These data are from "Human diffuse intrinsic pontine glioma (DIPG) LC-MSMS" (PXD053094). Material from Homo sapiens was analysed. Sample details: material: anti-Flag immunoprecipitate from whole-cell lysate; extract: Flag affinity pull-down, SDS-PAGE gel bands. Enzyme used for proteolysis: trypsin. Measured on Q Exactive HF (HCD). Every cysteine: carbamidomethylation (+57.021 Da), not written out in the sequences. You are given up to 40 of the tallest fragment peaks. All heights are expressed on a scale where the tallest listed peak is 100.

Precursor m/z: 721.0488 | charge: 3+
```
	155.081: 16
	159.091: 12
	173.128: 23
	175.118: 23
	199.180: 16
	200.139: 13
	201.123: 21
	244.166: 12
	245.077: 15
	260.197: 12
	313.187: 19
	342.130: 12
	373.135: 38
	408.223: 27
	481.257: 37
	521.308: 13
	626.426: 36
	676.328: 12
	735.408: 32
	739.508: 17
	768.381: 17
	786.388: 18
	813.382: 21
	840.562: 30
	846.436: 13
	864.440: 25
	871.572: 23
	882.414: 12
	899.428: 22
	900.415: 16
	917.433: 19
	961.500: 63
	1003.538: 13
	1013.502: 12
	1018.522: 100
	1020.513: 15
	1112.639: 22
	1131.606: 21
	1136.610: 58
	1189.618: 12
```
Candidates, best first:
1. ATNEGLSLMLIGPEDVINFK (prob. 90%)
Formula: C96H157N23O31S
Calculated monoisotopic mass: 2160.1137 Da
Explained intensity: 56%
Cleavages seen: 9 of 19
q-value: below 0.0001
From protein: ATP-dependent RNA helicase DDX24 (DDX24, Q9GZR7)
Organism: Homo sapiens
Fragment assignments: 1018.522 -> y9, 961.500 -> y8, 481.257 -> y8²⁺, 735.408 -> y6, 408.223 -> y3, 864.440 -> y7, 173.128 -> internal LS-CO, 899.428 -> b9-H2O, 201.123 -> internal LS, 1131.606 -> y10, 917.433 -> b9, 786.388 -> b8, 768.381 -> b8-H2O, 155.081 -> b2-H2O, 900.415 -> b9-NH3, 245.077 -> internal ED, 521.308 -> y4, 846.436 -> y7-H2O, 1013.502 -> b10-NH3, 342.130 -> internal PED